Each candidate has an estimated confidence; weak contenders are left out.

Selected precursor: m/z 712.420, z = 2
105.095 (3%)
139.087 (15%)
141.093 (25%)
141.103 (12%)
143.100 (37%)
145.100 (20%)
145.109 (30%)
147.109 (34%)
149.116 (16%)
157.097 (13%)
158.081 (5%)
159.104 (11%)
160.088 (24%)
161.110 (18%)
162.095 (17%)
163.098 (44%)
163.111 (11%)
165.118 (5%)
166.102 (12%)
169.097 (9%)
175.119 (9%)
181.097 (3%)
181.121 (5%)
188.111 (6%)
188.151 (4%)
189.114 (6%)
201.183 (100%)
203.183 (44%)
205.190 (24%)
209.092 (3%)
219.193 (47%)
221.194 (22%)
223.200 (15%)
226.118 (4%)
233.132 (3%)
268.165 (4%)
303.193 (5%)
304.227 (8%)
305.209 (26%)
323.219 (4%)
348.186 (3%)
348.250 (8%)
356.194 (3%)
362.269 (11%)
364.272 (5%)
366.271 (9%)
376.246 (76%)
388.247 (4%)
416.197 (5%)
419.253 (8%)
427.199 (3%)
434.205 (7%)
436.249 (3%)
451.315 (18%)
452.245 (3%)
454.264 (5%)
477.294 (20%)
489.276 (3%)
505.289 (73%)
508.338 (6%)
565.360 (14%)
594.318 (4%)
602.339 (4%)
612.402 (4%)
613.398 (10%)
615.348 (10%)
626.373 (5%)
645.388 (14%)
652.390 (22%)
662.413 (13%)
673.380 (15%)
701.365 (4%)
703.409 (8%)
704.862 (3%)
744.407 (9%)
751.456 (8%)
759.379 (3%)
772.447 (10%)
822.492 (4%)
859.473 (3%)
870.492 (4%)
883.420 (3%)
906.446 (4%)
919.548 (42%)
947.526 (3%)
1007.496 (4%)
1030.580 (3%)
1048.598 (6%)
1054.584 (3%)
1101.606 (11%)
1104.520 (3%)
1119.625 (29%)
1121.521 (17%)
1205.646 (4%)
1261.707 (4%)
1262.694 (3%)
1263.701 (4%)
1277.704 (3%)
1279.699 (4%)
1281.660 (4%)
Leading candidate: [iTRAQ8plex]-AEPAVSGGK[iTRAQ8plex]
Estimated confidence: 99%
Calculated monoisotopic mass: 1422.8292 Da
Matched intensity: 30%
Cleavages seen: 8 of 8
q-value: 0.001
From protein: Carrier domain-containing protein (MAE_22960, B0JGB3)
Taxon: Microcystis aeruginosa
Neutral mass: 1422.825 Da
Interpreted peaks:
b1: 376.25
b2: 505.29
y7: 919.55
whole tag: 305.21
y4: 652.39
a2: 477.29
y1: 451.32
b4: 673.38
y3: 565.36
a4: 645.39
b5: 772.45
parent-H2O++: 703.41
a1: 348.25
y5: 751.46
y2: 508.34
y8: 1048.60
PAV internal: 268.17
b3: 602.34
y6: 822.49
y8-H2O: 1030.58
b6: 859.47

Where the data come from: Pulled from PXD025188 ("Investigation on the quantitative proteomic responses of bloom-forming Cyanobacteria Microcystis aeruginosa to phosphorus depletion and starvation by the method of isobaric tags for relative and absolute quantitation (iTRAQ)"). Organism: Microcystis aeruginosa. Recorded for this sample: strain: FACHB-905; material: cells; medium: BG-11 with varied phosphorus; time: 7 days; mixed conditions: phosphorus 5.4 mg/L (2 replicates), 0.054 mg/L (3 replicates), 0 mg/L (3 replicates); fraction: SCX fraction 7. Peptides were generated by digestion with trypsin. Instrument: Q Exactive HF (fragmentation by HCD).